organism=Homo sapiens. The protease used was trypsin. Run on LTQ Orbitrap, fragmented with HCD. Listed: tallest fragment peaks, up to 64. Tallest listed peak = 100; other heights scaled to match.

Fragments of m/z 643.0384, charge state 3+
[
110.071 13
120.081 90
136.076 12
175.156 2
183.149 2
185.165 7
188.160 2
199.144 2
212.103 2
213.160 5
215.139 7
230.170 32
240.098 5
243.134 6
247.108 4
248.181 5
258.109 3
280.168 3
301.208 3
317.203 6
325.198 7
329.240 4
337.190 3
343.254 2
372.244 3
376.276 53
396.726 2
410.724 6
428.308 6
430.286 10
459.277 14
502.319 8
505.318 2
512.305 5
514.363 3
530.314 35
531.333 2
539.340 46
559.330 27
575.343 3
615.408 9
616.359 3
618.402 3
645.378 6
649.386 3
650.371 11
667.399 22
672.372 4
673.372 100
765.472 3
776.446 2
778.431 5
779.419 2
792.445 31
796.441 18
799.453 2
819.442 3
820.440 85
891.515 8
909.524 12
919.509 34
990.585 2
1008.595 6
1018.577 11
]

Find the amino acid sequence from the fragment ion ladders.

Precursor at m/z 643.0384 and 3+, hence neutral mass 1926.093 Da.

y ladder, read from the C-terminal end, beginning with water plus a proton (19.018):
y1 376.276: +357.258 = K(+229.16)
y2 539.340: +163.064 = Y
y3 667.399: +128.059 = Q
y4 796.441: +129.042 = E
y5 909.524: +113.083 = L/I
y6 1008.595: +99.071 = V
Last y ion to whole peptide (MH+): 918.51 = an unresolved gap

b ladder, starting at 1.007 for a proton, read from the N-terminus:
b1 317.203: +316.196 = S with the terminal +229.16
b2 430.286: +113.083 = L/I
b3 559.330: +129.044 = E
b4 673.372: +114.042 = N
b5 820.440: +147.068 = F
b6 919.509: +99.069 = V
b7 1018.577: +99.068 = V

The matching peptide is [TMT6plex]-SLENFVVLEQYK[TMT6plex]; 1926.087 Da is its calculated mass. The ladders do not distinguish L from I.

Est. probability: 99%
Matched peaks: 376.276: y1 | 539.340: y2 | 667.399: y3 | 796.441: y4 | 909.524: y5 | 1008.595: y6 | 317.203: b1 | 430.286: b2 | 559.330: b3 | 673.372: b4 | 820.440: b5 | 919.509: b6 | 1018.577: b7 | 649.386: y3-H2O | 650.371: y3-NH3 | 778.431: y4-H2O | 779.419: y4-NH3 | 891.515: y5-H2O | 990.585: y6-H2O | 531.333: a3 | 645.378: a4 | 792.445: a5 | 185.165: VL-CO internal | 199.144: VV internal | 213.160: VL internal | 215.139: LE-CO internal | 240.098: EQ-H2O internal | 243.134: LE internal | 258.109: EQ internal | 120.081: imm(F) | 136.076: imm(Y) | 230.170: cleaved tag